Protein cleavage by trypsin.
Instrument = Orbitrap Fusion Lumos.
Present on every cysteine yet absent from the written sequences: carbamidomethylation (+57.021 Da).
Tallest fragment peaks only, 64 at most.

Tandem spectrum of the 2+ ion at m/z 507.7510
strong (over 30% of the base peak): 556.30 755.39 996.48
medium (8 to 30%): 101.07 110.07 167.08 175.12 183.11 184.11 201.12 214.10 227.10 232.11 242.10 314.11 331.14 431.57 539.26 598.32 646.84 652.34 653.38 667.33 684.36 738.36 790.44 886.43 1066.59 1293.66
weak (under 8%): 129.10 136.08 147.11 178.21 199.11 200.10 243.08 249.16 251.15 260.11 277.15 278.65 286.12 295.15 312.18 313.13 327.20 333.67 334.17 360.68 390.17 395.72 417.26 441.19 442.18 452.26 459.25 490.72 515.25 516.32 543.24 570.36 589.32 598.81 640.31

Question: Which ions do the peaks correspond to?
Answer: 175.12 -> y(1) +R; 312.18 -> y(2) +H; 459.25 -> y(3) +F; 556.30 -> y(4) +P; 278.65 -> y(4)^2+; 684.36 -> y(5) +Q; 755.39 -> y(6) +A; 886.43 -> y(7) +M; 260.11 -> b(2) +QM; 331.14 -> b(3) +A; 295.15 -> y(2)-NH3; 667.33 -> y(5)-NH3; 334.17 -> y(5)-NH3^2+; 738.36 -> y(6)-NH3; 242.10 -> b(2)-H2O; 243.08 -> b(2)-NH3; 313.13 -> b(3)-H2O; 314.11 -> b(3)-NH3; 441.19 -> b(4)-H2O; 442.18 -> b(4)-NH3; 101.07 -> a(1); 232.11 -> a(2); 200.10 -> int(AQ); 110.07 -> immonium H

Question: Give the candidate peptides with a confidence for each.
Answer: QMAQPFHR
ID confidence: firm
Close rivals: none close

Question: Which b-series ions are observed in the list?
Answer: b2 and b3.

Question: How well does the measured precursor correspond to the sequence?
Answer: The calculated value is m/z 507.7505, and the resulting error is +0.9 ppm.